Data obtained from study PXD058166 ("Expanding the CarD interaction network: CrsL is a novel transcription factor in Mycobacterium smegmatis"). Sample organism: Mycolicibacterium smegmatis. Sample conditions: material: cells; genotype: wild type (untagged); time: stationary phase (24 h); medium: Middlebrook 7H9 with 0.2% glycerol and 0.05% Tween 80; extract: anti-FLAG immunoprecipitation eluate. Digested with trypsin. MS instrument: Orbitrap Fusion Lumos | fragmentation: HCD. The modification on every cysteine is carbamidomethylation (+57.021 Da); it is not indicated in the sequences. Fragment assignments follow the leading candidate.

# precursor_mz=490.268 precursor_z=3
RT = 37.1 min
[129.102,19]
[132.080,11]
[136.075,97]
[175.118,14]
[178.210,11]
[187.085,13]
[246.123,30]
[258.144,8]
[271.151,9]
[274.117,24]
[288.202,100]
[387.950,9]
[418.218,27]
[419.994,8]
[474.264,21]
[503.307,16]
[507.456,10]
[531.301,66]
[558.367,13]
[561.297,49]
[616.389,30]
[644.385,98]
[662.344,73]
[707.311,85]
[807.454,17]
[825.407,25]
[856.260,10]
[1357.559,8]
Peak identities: 136.075 -> Y immonium, 175.118 -> y1+, 271.151 -> b2+, 288.202 -> y2+, 418.218 -> b3+, 474.264 -> y4+, 503.307 -> a4+, 531.301 -> b4+, 561.297 -> y5+, 616.389 -> a5+, 644.385 -> b5+, 662.344 -> y6+, 807.454 -> b6+, 825.407 -> y7+
Sequences that fit:
1) NRFLIYTSADIR (prob. 0.99)
Mods: none | Molecular formula: C66H105N19O19 | Monoisotopic mass: 1467.7834 Da | Bonds covered: 9 of 11 | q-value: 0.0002 | Protein's organism: Mycolicibacterium smegmatis